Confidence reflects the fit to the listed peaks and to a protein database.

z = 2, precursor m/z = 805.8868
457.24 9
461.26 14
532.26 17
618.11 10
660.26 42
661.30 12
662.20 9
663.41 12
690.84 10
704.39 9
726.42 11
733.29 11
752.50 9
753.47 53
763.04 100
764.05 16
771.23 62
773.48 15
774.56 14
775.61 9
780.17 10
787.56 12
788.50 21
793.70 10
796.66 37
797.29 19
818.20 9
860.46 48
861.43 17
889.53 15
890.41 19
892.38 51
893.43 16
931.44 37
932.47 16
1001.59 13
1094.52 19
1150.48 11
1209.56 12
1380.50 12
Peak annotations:
- 461.26: y4
- 532.26: y5 +A
- 660.26: y6 +Q
- 773.48: y7 +I
- 860.46: y8 +S
- 931.44: y9 +A
- 1094.52: y10 +Y
- 1209.56: y11 +D
- 1380.50: y13 +GN
- 690.84: y13++
- 1150.48: b11
- 457.24: y9-H2O++
- 733.29: b7-H2O
- 796.66: precursor-H2O++
- 661.30: y6 13C
- 861.43: y8 13C
- 932.47: y9 13C
What it could be:
* TEGNDYASIQASVQK, 99%
Modified residues: none
Matched intensity: 40%
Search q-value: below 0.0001
Observed mass: 1609.759 Da
Stretches of unproven order: T1-E2, G3-N4, S12-K15

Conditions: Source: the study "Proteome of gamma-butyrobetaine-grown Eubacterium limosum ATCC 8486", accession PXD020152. Sample source (organism): Eubacterium limosum. Conditions of this sample: strain: ATCC 8486; genome: CP019962.1; material: cells; treatment: gamma-butyrobetaine as growth substrate; dose: 50 mM; medium: defined anaerobic low salt medium. enzyme=trypsin. Instrument = Orbitrap Fusion. Low-resolution MS/MS; allow 0.5 m/z on fragment masses.